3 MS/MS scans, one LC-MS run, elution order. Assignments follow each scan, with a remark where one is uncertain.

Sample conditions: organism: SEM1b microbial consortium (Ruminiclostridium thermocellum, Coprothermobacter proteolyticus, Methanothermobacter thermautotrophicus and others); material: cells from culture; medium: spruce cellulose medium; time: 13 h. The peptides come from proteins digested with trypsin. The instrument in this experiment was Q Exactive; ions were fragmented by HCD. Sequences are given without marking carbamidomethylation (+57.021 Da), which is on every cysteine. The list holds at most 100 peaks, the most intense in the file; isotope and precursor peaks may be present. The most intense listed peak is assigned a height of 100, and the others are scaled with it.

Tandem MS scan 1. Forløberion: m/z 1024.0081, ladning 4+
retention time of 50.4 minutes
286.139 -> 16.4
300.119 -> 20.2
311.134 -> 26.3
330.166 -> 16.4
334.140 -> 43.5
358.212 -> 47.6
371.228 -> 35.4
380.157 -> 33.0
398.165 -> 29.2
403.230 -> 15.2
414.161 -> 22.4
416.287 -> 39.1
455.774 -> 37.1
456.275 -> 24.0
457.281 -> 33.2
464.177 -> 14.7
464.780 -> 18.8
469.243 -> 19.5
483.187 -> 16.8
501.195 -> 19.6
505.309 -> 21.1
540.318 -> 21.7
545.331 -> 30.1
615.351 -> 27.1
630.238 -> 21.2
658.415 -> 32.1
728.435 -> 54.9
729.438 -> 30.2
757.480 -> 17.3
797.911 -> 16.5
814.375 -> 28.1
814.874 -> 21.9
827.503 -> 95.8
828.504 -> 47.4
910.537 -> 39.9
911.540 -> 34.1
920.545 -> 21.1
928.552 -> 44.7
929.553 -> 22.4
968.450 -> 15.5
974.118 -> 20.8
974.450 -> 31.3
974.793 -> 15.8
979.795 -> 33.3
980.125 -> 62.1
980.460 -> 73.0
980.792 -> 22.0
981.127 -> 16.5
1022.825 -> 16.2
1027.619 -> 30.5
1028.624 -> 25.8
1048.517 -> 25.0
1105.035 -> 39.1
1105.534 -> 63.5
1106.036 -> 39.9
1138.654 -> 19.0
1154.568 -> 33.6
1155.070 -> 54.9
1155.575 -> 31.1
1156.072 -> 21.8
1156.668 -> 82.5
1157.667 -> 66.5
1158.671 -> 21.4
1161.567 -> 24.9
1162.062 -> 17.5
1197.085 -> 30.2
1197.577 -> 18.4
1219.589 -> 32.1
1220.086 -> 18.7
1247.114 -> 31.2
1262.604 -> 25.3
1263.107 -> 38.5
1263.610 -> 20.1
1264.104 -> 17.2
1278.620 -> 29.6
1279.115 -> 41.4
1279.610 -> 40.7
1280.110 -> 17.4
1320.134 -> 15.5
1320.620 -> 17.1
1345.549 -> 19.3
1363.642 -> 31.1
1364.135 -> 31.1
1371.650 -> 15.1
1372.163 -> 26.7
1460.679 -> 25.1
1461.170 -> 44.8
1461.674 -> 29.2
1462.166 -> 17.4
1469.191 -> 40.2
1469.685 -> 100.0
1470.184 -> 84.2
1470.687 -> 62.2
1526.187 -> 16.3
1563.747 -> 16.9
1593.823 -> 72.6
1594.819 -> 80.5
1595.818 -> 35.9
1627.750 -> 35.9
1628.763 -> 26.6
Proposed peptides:
  KIEPFLVTVEPDSNSEVNYNSHPGQ[Deamidated]EFNYVIEGVLK | 45%
  KIEPFLVTVEPDSNSEVNYNSHPGQEFN[Deamidated]YVIEGVLK | 40%
  none of these | 15%
Taxon: Acetivibrio thermocellus
Assigned peaks for the first candidate:
286.139 internal EGV
300.119 internal PDS
330.166 internal TVE
358.212 internal PFL
371.228 b3
414.161 internal PDSN
416.287 y4
455.774 b8-H2O++
456.275 b8-H2O++ isotope
457.281 internal PFLV
464.780 b8++
501.195 internal PDSNS
505.309 b9-H2O++
545.331 y5
615.351 b5
630.238 internal PDSNSE
658.415 y6
728.435 b6
729.438 b6 isotope
757.480 y7
827.503 b7
828.504 b7 isotope
910.537 b8-H2O
911.540 b8-H2O isotope
920.545 y8
928.552 b8
929.553 b8 isotope
979.795 y26+++
980.125 y26+++ isotope
980.460 y26+++ 2nd isotope
980.792 y26+++ 3rd isotope
1027.619 b9
1028.624 b9 isotope
1105.035 y19++
1105.534 y19++ isotope
1106.036 y19++ 2nd isotope
1138.654 b10-H2O
1154.568 y20++
1155.070 y20++ isotope
1155.575 y20++ 2nd isotope
1156.072 y20++ 3rd isotope
1156.668 b10
1157.667 b10 isotope
1158.671 b10 2nd isotope
1262.604 y22++
1263.107 y22++ isotope
1263.610 y22++ 2nd isotope
1264.104 y22++ 3rd isotope
1278.620 b34+++
1460.679 y26-NH3++
1461.170 y26-NH3++ isotope
1461.674 y26-NH3++ 2nd isotope
1462.166 y26-NH3++ 3rd isotope
1469.191 y26++
1469.685 y26++ isotope
1470.184 y26++ 2nd isotope
1470.687 y26++ 3rd isotope
1593.823 y14
1594.819 y14 isotope
1595.818 y14 2nd isotope

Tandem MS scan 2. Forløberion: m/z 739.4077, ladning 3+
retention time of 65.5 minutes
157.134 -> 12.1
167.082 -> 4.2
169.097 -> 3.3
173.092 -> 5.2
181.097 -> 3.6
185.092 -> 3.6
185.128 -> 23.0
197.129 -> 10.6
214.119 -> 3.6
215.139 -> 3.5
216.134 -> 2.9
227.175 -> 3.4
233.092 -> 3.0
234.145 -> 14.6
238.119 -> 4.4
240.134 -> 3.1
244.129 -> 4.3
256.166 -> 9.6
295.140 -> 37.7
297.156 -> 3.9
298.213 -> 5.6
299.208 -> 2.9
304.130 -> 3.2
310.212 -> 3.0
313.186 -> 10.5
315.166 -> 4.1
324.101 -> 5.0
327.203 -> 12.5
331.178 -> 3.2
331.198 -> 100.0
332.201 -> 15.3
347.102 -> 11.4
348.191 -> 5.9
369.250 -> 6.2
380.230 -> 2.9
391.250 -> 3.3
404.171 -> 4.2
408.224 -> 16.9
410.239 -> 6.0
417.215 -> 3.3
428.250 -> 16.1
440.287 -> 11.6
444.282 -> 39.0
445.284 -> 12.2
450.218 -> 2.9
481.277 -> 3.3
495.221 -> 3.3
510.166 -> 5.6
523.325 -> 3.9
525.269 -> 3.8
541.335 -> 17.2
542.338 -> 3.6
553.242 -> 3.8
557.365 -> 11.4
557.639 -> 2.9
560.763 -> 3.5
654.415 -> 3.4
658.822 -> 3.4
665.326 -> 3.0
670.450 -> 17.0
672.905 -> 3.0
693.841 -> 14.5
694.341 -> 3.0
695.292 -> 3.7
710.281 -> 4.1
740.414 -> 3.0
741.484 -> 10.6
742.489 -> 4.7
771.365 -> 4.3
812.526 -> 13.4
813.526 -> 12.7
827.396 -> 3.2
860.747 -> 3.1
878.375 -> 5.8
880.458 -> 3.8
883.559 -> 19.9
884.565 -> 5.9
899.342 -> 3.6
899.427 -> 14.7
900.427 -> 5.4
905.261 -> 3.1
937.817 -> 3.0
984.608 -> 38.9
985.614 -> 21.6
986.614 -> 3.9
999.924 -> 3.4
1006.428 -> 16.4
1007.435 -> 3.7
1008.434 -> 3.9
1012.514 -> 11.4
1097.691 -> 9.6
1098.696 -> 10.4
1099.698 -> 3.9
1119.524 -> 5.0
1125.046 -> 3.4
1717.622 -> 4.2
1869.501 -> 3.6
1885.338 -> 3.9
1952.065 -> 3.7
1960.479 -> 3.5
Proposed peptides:
  ALYCADP[Oxidation]AAGLITAAALILPSK | 25%
  none of these | 75%
Assigned peaks:
157.134 a2
173.092 internal TA
185.092 internal P[Oxidation]A
185.128 b2
197.129 internal IT-H2O
214.119 internal AAA
215.139 internal IT
216.134 y2-H2O
227.175 internal LI
234.145 y2
244.129 internal TAA
256.166 internal AAL
298.213 internal ALI
313.186 y3-H2O
315.166 internal TAAA
324.101 internal YC
327.203 internal AAAL
331.198 y3
332.201 y3 isotope
347.102 internal CAD
348.191 b3
369.250 internal AALI
444.282 y4
445.284 y4 isotope
510.166 internal YCAD
557.365 y5
670.450 y6
741.484 y7
742.489 y7 isotope
812.526 y8
813.526 y8 isotope
878.375 b8
883.559 y9
884.565 y9 isotope
984.608 y10
985.614 y10 isotope
986.614 y10 2nd isotope
1006.428 b10
1007.435 b10 isotope
1008.434 b10 2nd isotope
1097.691 y11
1098.696 y11 isotope
1099.698 y11 2nd isotope

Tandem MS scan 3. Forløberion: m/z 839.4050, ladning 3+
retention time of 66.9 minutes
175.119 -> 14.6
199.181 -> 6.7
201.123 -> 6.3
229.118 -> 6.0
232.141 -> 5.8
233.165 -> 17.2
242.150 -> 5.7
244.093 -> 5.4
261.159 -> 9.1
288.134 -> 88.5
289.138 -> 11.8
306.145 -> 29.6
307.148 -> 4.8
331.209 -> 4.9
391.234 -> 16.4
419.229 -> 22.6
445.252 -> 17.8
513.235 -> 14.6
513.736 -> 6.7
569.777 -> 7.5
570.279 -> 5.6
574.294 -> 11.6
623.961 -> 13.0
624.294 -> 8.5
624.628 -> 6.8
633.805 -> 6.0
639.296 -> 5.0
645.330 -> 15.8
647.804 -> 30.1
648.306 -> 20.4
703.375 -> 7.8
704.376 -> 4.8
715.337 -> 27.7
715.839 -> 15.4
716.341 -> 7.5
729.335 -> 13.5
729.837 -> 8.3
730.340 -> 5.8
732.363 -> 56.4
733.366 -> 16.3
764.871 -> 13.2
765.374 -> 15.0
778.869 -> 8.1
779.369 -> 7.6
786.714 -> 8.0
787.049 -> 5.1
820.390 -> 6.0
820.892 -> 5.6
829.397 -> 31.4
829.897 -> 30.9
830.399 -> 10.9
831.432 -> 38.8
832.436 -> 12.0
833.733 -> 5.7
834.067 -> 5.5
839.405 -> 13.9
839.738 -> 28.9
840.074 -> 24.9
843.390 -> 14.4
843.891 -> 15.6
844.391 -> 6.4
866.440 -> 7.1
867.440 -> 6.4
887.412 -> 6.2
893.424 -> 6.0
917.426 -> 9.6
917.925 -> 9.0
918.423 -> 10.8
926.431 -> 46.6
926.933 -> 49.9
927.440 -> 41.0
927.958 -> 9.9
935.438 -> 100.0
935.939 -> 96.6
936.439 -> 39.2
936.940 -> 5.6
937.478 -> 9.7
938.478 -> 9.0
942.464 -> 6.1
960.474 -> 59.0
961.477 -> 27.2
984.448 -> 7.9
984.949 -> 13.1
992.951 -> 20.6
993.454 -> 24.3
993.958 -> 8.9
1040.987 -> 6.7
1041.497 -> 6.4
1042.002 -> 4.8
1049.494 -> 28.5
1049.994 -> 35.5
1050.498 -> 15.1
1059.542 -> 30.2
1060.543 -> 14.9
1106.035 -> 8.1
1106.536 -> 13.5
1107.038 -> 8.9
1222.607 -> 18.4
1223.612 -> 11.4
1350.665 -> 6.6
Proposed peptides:
  GTFIIDPDGVIQYVEVSAENVGR, carrying a calcium ion in place of two protons (+37.947 Da) at an undetermined site | 90%
Taxon: Acetivibrio thermocellus
Assigned peaks:
175.119 y1
201.123 internal ID-CO
229.118 internal ID
232.141 y2
233.165 internal FI-CO
242.150 internal IQ
244.093 internal EN
261.159 internal FI
288.134 b3-H2O
289.138 b3-H2O isotope
306.145 b3
307.148 b3 isotope
331.209 y3
391.234 a4
419.229 b4
445.252 y4
574.294 y5
645.330 y6
715.337 y7-NH3
716.341 y7-NH3 isotope
732.363 y7
733.366 y7 isotope
786.714 y21+++
787.049 y21+++ isotope
831.432 y8
832.436 y8 isotope
833.733 p-NH3+++
834.067 p-NH3+++ isotope
839.405 p+++
839.738 p+++ isotope
840.074 p+++ 2nd isotope
926.431 y17-H2O++
926.933 y17-H2O++ isotope
927.440 y17-H2O++ 2nd isotope
935.438 y17++
935.939 y17++ isotope
936.439 y17++ 2nd isotope
936.940 y17++ 3rd isotope
942.464 y9-H2O
960.474 y9
961.477 y9 isotope
992.951 y18++
993.454 y18++ isotope
993.958 y18++ 2nd isotope
1040.987 y19-NH3++
1041.497 y19-NH3++ isotope
1042.002 y19-NH3++ 2nd isotope
1049.494 y19++
1049.994 y19++ isotope
1050.498 y19++ 2nd isotope
1059.542 y10
1060.543 y10 isotope
1106.035 y20++
1106.536 y20++ isotope
1107.038 y20++ 2nd isotope
1222.607 y11
1223.612 y11 isotope
1350.665 y12